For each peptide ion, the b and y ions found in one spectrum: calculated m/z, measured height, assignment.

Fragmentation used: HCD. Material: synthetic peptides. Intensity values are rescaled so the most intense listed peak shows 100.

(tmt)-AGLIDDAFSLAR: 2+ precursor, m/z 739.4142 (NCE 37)
175.119/100 y1
664.378/97 y6
814.451/69 b6
471.313/56 b3
699.424/48 b5
779.405/47 y7
885.488/47 b7
301.207/45 b1
358.229/35 b2
1120.600/35 y10
584.397/26 b4
359.240/15 y3
1032.556/15 b8
246.156/12 y2
1007.516/12 y9
1177.621/12 y11
894.432/11 y8
1119.588/11 b9
446.272/9 y4
560.803/9 y10^2+
1232.672/5 b10

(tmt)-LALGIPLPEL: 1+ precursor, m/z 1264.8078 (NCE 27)
697.481/100 b5
907.618/33 b7
584.397/31 b4
1133.713/15 b9
358.197/14 y3
527.375/12 b3
568.334/10 y5
343.254/8 b1
794.534/8 b6
414.291/7 b2
922.561/4 y9
681.418/2 y6
851.524/2 y8
471.281/1 y4

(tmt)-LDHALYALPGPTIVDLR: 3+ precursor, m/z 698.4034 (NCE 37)
333.692/100 b4^2+
967.557/85 y9
390.234/84 b5^2+
288.203/51 y2
298.174/50 b3^2+
471.766/46 b6^2+
666.377/24 b4
458.281/21 b2
507.285/19 b7^2+
779.461/18 b5
870.504/18 y8
595.340/16 b3
1013.562/14 b7
942.525/11 b6
813.483/9 y7
407.245/7 y7^2+
484.282/7 y9^2+
175.119/6 y1
615.382/6 y5
716.430/6 y6
502.298/5 y4
1080.641/4 y10
1151.678/4 y11
403.230/3 y3
1126.646/3 b8
1314.742/2 y12
343.254/1 b1
612.353/1 b9^2+

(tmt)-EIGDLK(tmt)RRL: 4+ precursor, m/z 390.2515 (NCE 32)
305.554/100 y5^3+
644.345/40 b4
267.859/34 y4^3+
359.213/28 b1
400.598/11 y8^3+
362.903/7 y7^3+
472.297/6 b2
222.656/5 y3^2+
529.318/5 b3
543.851/4 y7^2+
132.102/3 y1
444.304/3 y3
476.301/3 b8^3+
288.203/2 y2
343.896/2 y6^3+
424.268/2 b7^3+
457.827/2 y5^2+
557.847/2 b6^2+
515.340/1 y6^2+
600.393/1 y8^2+

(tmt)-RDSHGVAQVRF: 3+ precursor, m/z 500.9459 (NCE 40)
776.441/100 y7
620.352/70 y5
540.791/69 b8^2+
391.709/56 b5^2+
476.762/54 b7^2+
251.153/52 b2^2+
441.243/34 b6^2+
719.420/24 y6
363.198/21 b4^2+
549.314/18 y4
590.325/14 b9^2+
294.669/13 b3^2+
457.254/10 y8^2+
166.086/9 y1
193.639/9 b1^2+
1000.532/9 y9
421.256/8 y3
386.271/7 b1
500.770/7 y9^2+
913.500/7 y8
322.187/6 y2
588.330/6 b3
725.389/4 b4
782.411/4 b5
1115.559/3 y10
952.516/2 b7

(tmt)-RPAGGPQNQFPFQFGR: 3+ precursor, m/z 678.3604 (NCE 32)
751.389/100 y6
568.312/92 b9^2+
641.846/60 b10^2+
504.283/31 b8^2+
175.119/30 y1
898.457/30 y7
447.261/22 b7^2+
376.198/17 y6^2+
824.405/13 y15^2+
654.336/12 y5
763.907/11 b12^2+
383.232/9 b6^2+
379.209/8 y3
827.936/8 b13^2+
1026.516/8 y8
1140.558/8 y9
334.706/7 b5^2+
507.267/7 y4
513.761/7 y8^2+
668.404/7 b5
386.271/6 b1
449.732/6 y7^2+
232.140/5 y2
893.515/5 b7
1007.558/5 b8
1135.617/5 b9
690.373/4 b11^2+
929.981/4 b15^2+
1282.685/4 b10
193.639/2 b1^2+
306.195/2 b4^2+
901.470/2 b14^2+
1268.617/1 y10
1365.670/1 y11

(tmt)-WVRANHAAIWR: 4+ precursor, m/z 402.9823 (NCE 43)
428.753/100 b5^2+
175.119/86 y1
361.198/51 y2
545.319/42 y4
336.213/33 b3^2+
474.282/32 y3
416.250/29 b1
497.283/20 b6^2+
616.357/15 y5
515.318/13 b2
371.732/9 b4^2+
856.499/8 b5
532.801/4 b7^2+
331.858/3 b6^3+
742.456/3 b4

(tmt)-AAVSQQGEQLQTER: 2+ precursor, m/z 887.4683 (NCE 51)
301.207/100 b1
372.244/86 b2
471.313/40 b3
175.119/39 y1
558.345/17 b4
686.403/7 b5
304.162/6 y2
405.209/4 y3
814.462/3 b6
533.268/2 y4
646.352/2 y5
774.410/2 y6
871.484/2 b7
1000.526/1 b8

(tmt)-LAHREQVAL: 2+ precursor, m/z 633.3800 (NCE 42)
418.751/100 b5^2+
414.291/84 b2
343.254/75 b1
482.780/71 b6^2+
551.350/51 b3
923.506/42 y8
532.314/33 b7^2+
354.229/25 b4^2+
852.469/20 y7
132.102/17 y1
567.833/17 b8^2+
715.410/17 y6
203.139/13 y2
836.494/7 b5
964.553/5 b6
559.309/4 y5

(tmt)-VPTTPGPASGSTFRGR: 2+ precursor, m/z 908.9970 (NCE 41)
329.239/100 b1
595.307/13 y12^2+
527.339/9 b3
232.140/7 y2
744.881/7 y15^2+
175.119/6 y1
628.387/6 b4
518.270/5 y10^2+
1189.607/4 y12
426.291/3 b2
1488.755/3 y15
388.242/2 y3
535.310/2 y4
546.781/2 y11^2+
723.390/2 y6
780.411/2 y7
782.461/2 b6
867.443/2 y8
636.358/1 y5
645.831/1 y13^2+
821.941/1 b15^2+
1035.533/1 y10
1092.554/1 y11

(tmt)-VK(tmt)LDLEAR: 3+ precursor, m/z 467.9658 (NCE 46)
457.807/100 b4^2+
246.156/90 y2
175.119/72 y1
488.283/49 y4
329.239/18 b1
343.752/13 b2^2+
603.310/7 y5
375.199/6 y3
400.294/6 b3^2+
716.394/6 y6
514.349/4 b5^2+
578.871/4 b6^2+
537.329/2 y7^2+
914.608/1 b4